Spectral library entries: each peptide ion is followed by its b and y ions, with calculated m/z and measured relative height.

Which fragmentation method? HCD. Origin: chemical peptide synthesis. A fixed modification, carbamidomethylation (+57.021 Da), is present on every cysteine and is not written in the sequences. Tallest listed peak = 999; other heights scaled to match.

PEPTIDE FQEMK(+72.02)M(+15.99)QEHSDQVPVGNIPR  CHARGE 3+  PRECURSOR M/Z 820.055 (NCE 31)
BEGIN PEAKS
175.1190  105 <y1>
272.1717  202 <y2>
276.1343  476 <b2>
376.7243  171 <y7++>
385.2558  16 <y3>
405.1768  203 <b3>
426.2585  18 <y8++>
499.2987  13 <y4>
556.3202  283 <y5>
591.3173  4 <y11++>
639.2681  9 <b9++>
655.3886  100 <y6>
659.8467  44 <y12++>
724.3680  45 <y13++>
736.3334  10 <b5>
740.2976  20 <b11++>
752.4413  999 <y7>
851.5098  64 <y8>
853.8611  17 <b13++>
861.9150  35 <y15++>
883.3688  6 <b6>
902.3875  53 <b14++>
951.9217  4 <b15++>
961.9731  27 <y16++>
979.5684  81 <y9>
980.4324  19 <b16++>
1027.4933  72 <y17++>
1092.0146  143 <y18++>
1094.5953  26 <y10>
1140.4700  19 <b8>
1181.6273  89 <y11>
1318.6863  45 <y12>
1607.6465  9 <b12>
1706.7148  14 <b13>
END PEAKS

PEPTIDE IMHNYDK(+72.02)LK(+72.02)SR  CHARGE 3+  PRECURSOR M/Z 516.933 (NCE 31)
BEGIN PEAKS
175.1190  397 <y1>
231.6372  53 <y3++>
245.1318  41 <b2>
248.6205  20 <b4++>
262.1510  518 <y2>
288.1792  161 <y4++>
330.1521  5 <b5++>
382.1907  159 <b3>
388.2372  52 <y5++>
462.2671  999 <y3>
487.7237  131 <b7++>
496.2337  119 <b4>
544.2657  27 <b8++>
575.3511  897 <y4>
584.3038  7 <y8++>
644.3237  110 <b9++>
652.8333  64 <y9++>
659.2970  144 <b5>
718.3536  151 <y10++>
774.3239  244 <b6>
775.4672  216 <y5>
890.4942  11 <y6>
974.4400  293 <b7>
1053.5575  33 <y7>
1087.5240  26 <b8>
1167.6005  50 <y8>
END PEAKS

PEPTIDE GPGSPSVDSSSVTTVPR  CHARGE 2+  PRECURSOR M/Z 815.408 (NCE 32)
BEGIN PEAKS
155.0815  348 <b2>
175.1190  217 <y1>
212.1030  132 <b3>
272.1717  427 <y2>
299.1350  482 <b4>
371.2401  61 <y3>
396.1878  44 <b5>
472.2878  32 <y4>
483.2198  50 <b6>
524.7671  31 <y10++>
573.3355  150 <y5>
574.3013  5 <y11++>
582.2882  88 <b7>
666.3437  999 <y13++>
672.4039  94 <y6>
697.3151  37 <b8>
709.8597  21 <y14++>
759.4359  128 <y7>
784.3472  45 <b9>
846.4680  213 <y8>
871.3792  19 <b10>
933.5000  325 <y9>
1048.5270  499 <y10>
1147.5953  213 <y11>
1234.6273  160 <y12>
1331.6802  952 <y13>
1358.6434  18 <b15>
1418.7122  10 <y14>
1455.6962  28 <b16>
1475.7336  28 <y15>
END PEAKS

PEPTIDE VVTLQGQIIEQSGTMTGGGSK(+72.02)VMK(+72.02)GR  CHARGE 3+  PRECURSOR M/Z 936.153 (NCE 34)
BEGIN PEAKS
175.1190  302 <y1>
199.1441  207 <b2>
232.1404  467 <y2>
300.1918  265 <b3>
413.2758  65 <b4>
432.2565  244 <y3>
541.3344  90 <b5>
563.2970  616 <y4>
598.3559  82 <b6>
662.3654  373 <y5>
726.4145  102 <b7>
839.4985  199 <b8>
862.4815  198 <y6>
949.5135  198 <y7>
952.5826  93 <b9>
1006.5350  247 <y8>
1063.5564  367 <y9>
1120.5779  999 <y10>
1122.5807  199 <b22++>
1221.6256  718 <y11>
1352.6661  165 <y12>
1453.7137  75 <y13>
1510.7352  99 <y14>
1725.8258  46 <y16>
END PEAKS

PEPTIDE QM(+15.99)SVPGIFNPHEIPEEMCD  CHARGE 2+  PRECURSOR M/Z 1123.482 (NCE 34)
BEGIN PEAKS
276.1013  999 <b2>
363.1333  777 <b3>
462.2017  378 <b4>
876.4284  190 <b8>
END PEAKS

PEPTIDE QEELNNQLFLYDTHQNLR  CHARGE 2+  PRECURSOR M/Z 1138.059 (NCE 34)
BEGIN PEAKS
175.1190  593 <y1>
258.1085  357 <b2>
288.2030  211 <y2>
387.1510  340 <b3>
530.3045  169 <y4>
667.3634  283 <y5>
768.4111  969 <y6>
883.4380  581 <y7>
1046.5013  713 <y8>
1159.5854  735 <y9>
1306.6538  999 <y10>
1419.7379  567 <y11>
END PEAKS

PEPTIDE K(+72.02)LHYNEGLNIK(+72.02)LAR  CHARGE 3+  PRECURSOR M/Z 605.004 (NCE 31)
BEGIN PEAKS
175.1190  999 <y1>
246.1561  246 <y2>
314.2074  68 <b2>
336.7238  82 <y5++>
359.2401  393 <y3>
393.7452  31 <y6++>
429.2112  65 <b6++>
451.2664  98 <b3>
457.7220  212 <b7++>
559.3562  611 <y4>
571.2855  5 <b9++>
600.3408  13 <y10++>
614.3297  33 <b4>
627.8275  50 <b10++>
672.4403  333 <y5>
728.3726  73 <b5>
786.4832  413 <y6>
857.4152  74 <b6>
899.5673  8 <y7>
914.4366  277 <b7>
1027.5208  92 <b8>
1141.5636  67 <b9>
1254.6477  36 <b10>
END PEAKS

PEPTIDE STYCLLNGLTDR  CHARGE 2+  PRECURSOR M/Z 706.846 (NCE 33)
BEGIN PEAKS
175.1190  381 <y1>
189.0870  153 <b2>
290.1459  42 <y2>
352.1503  54 <b3>
391.1936  170 <y3>
504.2776  72 <y4>
512.1810  68 <b4>
531.2740  20 <y9++>
561.2991  359 <y5>
625.2650  31 <b5>
675.3420  759 <y6>
738.3491  14 <b6>
788.4261  999 <y7>
901.5101  757 <y8>
1061.5408  723 <y9>
1224.6041  253 <y10>
END PEAKS

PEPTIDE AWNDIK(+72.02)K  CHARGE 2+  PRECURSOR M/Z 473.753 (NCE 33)
BEGIN PEAKS
147.1128  171 <y1>
258.1237  384 <b2>
347.2289  824 <y2>
372.1666  16 <b3>
438.2347  23 <y6++>
460.3130  270 <y3>
487.1936  30 <b4>
575.3399  270 <y4>
689.3828  999 <y5>
875.4622  42 <y6>
END PEAKS